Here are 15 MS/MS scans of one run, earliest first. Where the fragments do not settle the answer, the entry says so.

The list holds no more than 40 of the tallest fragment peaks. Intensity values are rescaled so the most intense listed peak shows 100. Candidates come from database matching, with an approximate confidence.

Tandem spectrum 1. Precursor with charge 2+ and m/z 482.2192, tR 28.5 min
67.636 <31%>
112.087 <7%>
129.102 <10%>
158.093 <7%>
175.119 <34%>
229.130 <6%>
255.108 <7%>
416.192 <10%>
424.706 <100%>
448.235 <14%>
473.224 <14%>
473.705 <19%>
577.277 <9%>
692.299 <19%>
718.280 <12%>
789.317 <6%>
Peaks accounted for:
m/z 175.119: y1+ +R
m/z 448.235: y4+ +AMA
m/z 577.277: y5+ +E
m/z 692.299: y6+ +D
m/z 424.706: y7++ +R
m/z 718.280: b6+
m/z 789.317: b7+ +A
m/z 158.093: y1-NH3+
m/z 229.130: y2-NH3+
m/z 416.192: y7-NH3++
m/z 255.108: b2-NH3+
m/z 473.705: precursor-NH3++
m/z 112.087: Imm-R-NH3
ID: DRDEAMAR - 99%

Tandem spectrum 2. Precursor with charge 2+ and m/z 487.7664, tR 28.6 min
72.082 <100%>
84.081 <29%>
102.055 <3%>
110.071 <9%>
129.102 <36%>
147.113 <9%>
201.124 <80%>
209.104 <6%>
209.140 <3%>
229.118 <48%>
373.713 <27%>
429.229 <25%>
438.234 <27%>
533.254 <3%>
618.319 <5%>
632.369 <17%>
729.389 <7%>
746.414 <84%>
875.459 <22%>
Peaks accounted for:
m/z 147.113: y1+ +K
m/z 632.369: y5+
m/z 746.414: y6+ +N
m/z 373.713: y6++
m/z 875.459: y7+ +E
m/z 438.234: y7++
m/z 229.118: b2+ +VE
m/z 129.102: y1-H2O+
m/z 729.389: y6-NH3+
m/z 429.229: y7-H2O++
m/z 201.124: a2+
m/z 72.082: Imm-V
m/z 84.081: Imm-K-NH3
m/z 102.055: Imm-E
ID: VENSELRK - 95%

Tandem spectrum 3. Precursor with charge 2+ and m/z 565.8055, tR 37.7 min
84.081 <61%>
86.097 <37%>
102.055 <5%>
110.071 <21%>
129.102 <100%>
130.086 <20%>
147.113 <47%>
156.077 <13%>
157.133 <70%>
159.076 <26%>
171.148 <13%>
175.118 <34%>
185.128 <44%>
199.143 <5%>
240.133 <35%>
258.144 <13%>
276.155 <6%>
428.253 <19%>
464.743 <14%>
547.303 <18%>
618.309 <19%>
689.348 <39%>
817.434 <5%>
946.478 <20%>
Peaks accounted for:
m/z 147.113: y1+ +K
m/z 276.155: y2+ +E
m/z 618.309: y6+
m/z 689.348: y7+ +A
m/z 817.434: y8+ +K
m/z 946.478: y9+ +E
m/z 185.128: b2+ +AL
m/z 129.102: y1-H2O+
m/z 130.086: y1-NH3+
m/z 258.144: y2-H2O+
m/z 464.743: y9-H2O++
m/z 157.133: a2+
m/z 84.081: Imm-K-NH3
m/z 86.097: Imm-L/I
m/z 102.055: Imm-E
ID: ALEKAGGDIEK - 99%

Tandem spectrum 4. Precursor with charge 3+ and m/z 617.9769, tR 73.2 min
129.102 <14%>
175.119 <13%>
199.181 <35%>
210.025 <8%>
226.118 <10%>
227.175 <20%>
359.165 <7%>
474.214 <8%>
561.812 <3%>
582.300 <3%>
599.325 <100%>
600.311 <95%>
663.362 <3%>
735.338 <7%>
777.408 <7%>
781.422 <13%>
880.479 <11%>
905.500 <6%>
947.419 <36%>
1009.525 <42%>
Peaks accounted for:
m/z 175.119: y1+ +R
m/z 735.338: y6+
m/z 947.419: y8+ +PD
m/z 474.214: y8++
m/z 663.362: b5+
m/z 777.408: b6+ +N
m/z 905.500: b7+ +K
m/z 359.165: y6-H2O++
ID: RVIMYNKPDGEIC(cam)TR - 90%

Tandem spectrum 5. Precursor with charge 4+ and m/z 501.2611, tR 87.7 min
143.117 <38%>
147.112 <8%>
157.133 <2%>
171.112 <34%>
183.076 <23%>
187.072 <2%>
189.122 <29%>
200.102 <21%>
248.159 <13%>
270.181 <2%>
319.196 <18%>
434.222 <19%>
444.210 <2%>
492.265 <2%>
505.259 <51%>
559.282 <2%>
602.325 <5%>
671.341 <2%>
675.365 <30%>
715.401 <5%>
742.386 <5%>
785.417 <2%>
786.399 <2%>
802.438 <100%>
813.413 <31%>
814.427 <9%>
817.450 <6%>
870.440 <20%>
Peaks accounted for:
m/z 147.112: y1+ +K
m/z 248.159: y2+ +T
m/z 319.196: y3+ +A
m/z 434.222: y4+ +D
m/z 505.259: y5+ +A
m/z 675.365: y7+ +GL
m/z 171.112: b2+ +VA
m/z 270.181: b3+ +V
m/z 785.417: y8-H2O+
m/z 786.399: y8-NH3+
m/z 143.117: a2+
m/z 187.072: internal AD
ID: VAVLHDKDTYGQGLADATK - 90%
Likely interfering peptide: AQSLRDAAGL [z=2] - y2+ 189.122, b2+ 200.102, y6+ 602.325, b6+ 671.341, b7+ 742.386, y8+ 802.438, b8+ 813.413, b9+ 870.440

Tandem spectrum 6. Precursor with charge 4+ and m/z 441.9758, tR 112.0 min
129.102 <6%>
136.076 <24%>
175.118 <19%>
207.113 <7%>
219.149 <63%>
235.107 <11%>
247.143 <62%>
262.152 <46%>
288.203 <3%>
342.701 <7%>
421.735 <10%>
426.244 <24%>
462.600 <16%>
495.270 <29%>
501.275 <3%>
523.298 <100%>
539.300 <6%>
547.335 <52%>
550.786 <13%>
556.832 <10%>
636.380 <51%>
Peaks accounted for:
m/z 175.118: y1+ +R
m/z 547.335: y4+ +PFK
m/z 342.701: y5++ +H
m/z 421.735: y7++ +SA
m/z 495.270: y8++ +F
m/z 235.107: b2+ +YA
m/z 550.786: y9-NH3++
m/z 207.113: a2+
m/z 136.076: Imm-Y
ID: YALDNAQFSAHPFKR - 90%

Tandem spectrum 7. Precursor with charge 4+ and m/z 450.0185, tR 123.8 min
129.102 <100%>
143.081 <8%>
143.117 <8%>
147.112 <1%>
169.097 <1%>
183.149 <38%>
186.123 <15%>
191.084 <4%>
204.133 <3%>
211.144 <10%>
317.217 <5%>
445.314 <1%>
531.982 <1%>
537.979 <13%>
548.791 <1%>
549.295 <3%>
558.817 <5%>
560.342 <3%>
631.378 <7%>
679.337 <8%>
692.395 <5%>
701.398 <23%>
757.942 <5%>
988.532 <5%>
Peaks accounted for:
m/z 147.112: y1+ +K
m/z 204.133: y2+ +G
m/z 317.217: y3+ +L
m/z 445.314: y4+ +K
m/z 560.342: y5+ +D
m/z 631.378: y6+ +A
m/z 988.532: y9+ +DEL
m/z 558.817: y10++ +K
m/z 701.398: y13++ +ATI
m/z 757.942: y14++ +I
m/z 537.979: y15+++ +P
m/z 186.123: b2+ +GK
m/z 531.982: b15+++
m/z 129.102: y1-H2O+
m/z 692.395: y13-H2O++
m/z 169.097: b2-NH3+
ID: GKPIATIKDELADKLGK - 99%

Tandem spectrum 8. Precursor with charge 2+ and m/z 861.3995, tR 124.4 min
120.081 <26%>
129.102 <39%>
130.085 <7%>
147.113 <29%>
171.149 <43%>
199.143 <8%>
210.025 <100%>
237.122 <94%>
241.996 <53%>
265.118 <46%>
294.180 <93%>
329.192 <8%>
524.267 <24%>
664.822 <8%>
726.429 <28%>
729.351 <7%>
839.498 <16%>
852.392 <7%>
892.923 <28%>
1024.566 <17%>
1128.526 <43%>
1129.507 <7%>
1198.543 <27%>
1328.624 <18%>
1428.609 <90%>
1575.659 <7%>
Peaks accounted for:
m/z 147.113: y1+ +K
m/z 294.180: y2+ +F
m/z 524.267: y4+ +TE
m/z 1128.526: y9+
m/z 1328.624: y11+ +SI
m/z 664.822: y11++
m/z 729.351: y12++ +E
m/z 265.118: b2+ +TY
m/z 1198.543: b10+
m/z 1428.609: b12+ +TE
m/z 129.102: y1-H2O+
m/z 130.085: y1-NH3+
m/z 237.122: a2+
m/z 852.392: precursor-H2O++
m/z 120.081: Imm-F
ID: TYESIGFREDTEFK - 90%

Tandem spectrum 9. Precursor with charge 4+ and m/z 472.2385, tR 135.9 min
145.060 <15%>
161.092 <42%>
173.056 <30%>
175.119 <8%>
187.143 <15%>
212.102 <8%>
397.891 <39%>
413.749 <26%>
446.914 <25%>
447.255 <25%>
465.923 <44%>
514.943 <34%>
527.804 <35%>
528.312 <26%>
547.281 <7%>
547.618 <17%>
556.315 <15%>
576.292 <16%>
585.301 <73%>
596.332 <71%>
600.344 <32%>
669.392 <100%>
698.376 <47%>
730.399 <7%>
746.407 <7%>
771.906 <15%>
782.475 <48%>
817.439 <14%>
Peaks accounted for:
m/z 413.749: y7++
m/z 527.804: y9++ +ID
m/z 596.332: y10++ +H
m/z 397.891: y10+++
m/z 446.914: y11+++ +F
m/z 698.376: y12++ +G
m/z 465.923: y12+++
m/z 771.906: y13++ +F
m/z 514.943: y13+++
m/z 173.056: b2+ +DG
m/z 145.060: a2+
ID: DGGNFGFHIDNALRQPK - 90%

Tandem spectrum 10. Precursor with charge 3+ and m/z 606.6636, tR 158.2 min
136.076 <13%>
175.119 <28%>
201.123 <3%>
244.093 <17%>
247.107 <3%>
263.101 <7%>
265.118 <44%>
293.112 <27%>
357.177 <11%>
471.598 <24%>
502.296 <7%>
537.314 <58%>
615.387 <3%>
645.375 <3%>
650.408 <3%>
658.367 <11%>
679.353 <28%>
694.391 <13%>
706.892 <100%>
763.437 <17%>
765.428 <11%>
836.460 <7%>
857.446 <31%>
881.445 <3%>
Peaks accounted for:
m/z 175.119: y1+ +R
m/z 502.296: y4+ +LVD
m/z 615.387: y5+ +L
m/z 658.367: y10++
m/z 706.892: y11++ +P
m/z 471.598: y11+++
m/z 763.437: y12++ +L
m/z 293.112: b2+ +EY
m/z 836.460: y13-NH3++
m/z 265.118: a2+
m/z 136.076: Imm-Y
ID: EYLPHRYPFLLVDR - 90%

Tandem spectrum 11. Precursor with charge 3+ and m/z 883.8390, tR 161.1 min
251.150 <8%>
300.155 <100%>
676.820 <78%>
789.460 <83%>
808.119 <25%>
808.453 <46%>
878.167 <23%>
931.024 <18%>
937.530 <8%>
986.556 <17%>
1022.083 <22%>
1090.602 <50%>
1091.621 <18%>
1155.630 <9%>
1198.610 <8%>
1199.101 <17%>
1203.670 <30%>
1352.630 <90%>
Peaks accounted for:
m/z 789.460: y7+
m/z 1203.670: y11+
m/z 986.556: y18++
m/z 1022.083: y19++ +A
m/z 1090.602: y20++ +H
m/z 808.119: y22+++ +IE
m/z 931.024: b17++
m/z 878.167: precursor-NH3+++
m/z 300.155: internal ADL
m/z 808.453: y22+++ isotope
ID: KVIEHAVADLEKITGQKPVVTFAR - 60%

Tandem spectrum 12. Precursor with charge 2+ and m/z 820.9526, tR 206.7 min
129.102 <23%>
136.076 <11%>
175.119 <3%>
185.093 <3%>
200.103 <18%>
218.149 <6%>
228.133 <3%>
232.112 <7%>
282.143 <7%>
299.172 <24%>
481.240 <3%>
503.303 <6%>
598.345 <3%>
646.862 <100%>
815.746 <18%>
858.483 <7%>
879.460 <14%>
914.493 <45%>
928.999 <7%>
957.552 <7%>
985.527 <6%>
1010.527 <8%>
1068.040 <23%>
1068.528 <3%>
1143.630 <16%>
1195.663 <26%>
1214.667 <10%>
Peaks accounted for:
m/z 218.149: y2+ +AK
m/z 503.303: y4+ +WV
m/z 858.483: y7+ +NQL
m/z 957.552: y8+ +V
m/z 1143.630: y9+ +W
m/z 1214.667: y10+ +A
m/z 200.103: b2+ +QA
m/z 299.172: b3+ +V
m/z 129.102: y1-H2O+
m/z 282.143: b3-NH3+
m/z 481.240: b5-NH3+
ID: QAVQAWVNQLWVAK - 99%

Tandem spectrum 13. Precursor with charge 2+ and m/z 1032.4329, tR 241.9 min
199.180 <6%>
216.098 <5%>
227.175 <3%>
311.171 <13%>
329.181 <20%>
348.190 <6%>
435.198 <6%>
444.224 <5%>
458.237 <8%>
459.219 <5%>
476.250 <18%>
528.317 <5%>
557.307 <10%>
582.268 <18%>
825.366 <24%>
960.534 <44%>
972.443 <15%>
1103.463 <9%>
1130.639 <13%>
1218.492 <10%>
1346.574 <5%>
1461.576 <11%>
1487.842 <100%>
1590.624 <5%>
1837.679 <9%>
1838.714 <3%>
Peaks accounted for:
m/z 435.198: y3+ +MER
m/z 582.268: y4+ +F
m/z 825.366: y6+ +GW
m/z 972.443: y7+ +F
m/z 1103.463: y8+ +M
m/z 1218.492: y9+ +D
m/z 1346.574: y10+ +Q
m/z 1461.576: y11+ +D
m/z 1590.624: y12+ +E
m/z 1837.679: y14+ +SC(cam)
m/z 227.175: b2+ +LL
m/z 199.180: a2+
ID: LLSC(cam)EDQDMFGWFMER - 99%

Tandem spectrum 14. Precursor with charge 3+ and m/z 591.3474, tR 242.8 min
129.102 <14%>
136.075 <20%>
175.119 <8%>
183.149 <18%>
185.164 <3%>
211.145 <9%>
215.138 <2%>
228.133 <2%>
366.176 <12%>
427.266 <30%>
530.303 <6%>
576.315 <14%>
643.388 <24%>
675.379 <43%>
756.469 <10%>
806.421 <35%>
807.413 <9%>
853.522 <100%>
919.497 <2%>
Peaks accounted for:
m/z 175.119: y1+ +R
m/z 530.303: y4+ +NQL
m/z 643.388: y5+ +L
m/z 756.469: y6+ +L
m/z 853.522: y7+ +P
m/z 427.266: y7++
m/z 366.176: b3+ +HDL
m/z 576.315: b5+ +PL
m/z 675.379: b6+ +V
m/z 806.421: b7+ +M
m/z 919.497: b8+ +L
m/z 183.149: internal LP-CO
m/z 211.145: internal LP
m/z 228.133: internal LN
ID: HDLPLVMLPLLNQLR - 99%

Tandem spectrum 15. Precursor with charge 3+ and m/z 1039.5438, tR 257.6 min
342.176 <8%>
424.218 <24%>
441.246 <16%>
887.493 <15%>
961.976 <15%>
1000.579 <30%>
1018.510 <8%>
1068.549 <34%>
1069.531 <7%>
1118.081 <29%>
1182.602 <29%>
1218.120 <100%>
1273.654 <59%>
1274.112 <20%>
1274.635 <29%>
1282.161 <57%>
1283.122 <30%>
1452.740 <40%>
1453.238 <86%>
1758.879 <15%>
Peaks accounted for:
m/z 887.493: y8+
m/z 1000.579: y9+ +L
m/z 1758.879: y17+
m/z 1068.549: y20++ +TLY
m/z 1118.081: y21++ +V
m/z 1182.602: y22++ +E
m/z 1218.120: y23++ +A
m/z 1282.161: y24++ +Q
m/z 1452.740: y28++
m/z 441.246: b5+
m/z 424.218: b5-NH3+
m/z 342.176: internal IGGN
m/z 1453.238: y28++ isotope
ID: VIGGNLQAEVTLYADEGLSADLGKLGDELR - 90%

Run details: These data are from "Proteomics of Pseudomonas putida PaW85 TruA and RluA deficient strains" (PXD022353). The origin of the sample is Pseudomonas putida KT2440. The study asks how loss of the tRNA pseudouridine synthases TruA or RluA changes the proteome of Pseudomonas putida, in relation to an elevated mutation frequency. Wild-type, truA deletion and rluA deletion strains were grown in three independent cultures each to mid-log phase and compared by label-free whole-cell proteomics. Conditions of this sample: strain: PaW85 (KT2440 isogenic); material: whole cells; genotype: wild type; medium: M9 glucose + casamino acids; time: mid-log phase. Peptides were generated by digestion with trypsin. Acquisition was done on LTQ Orbitrap XL.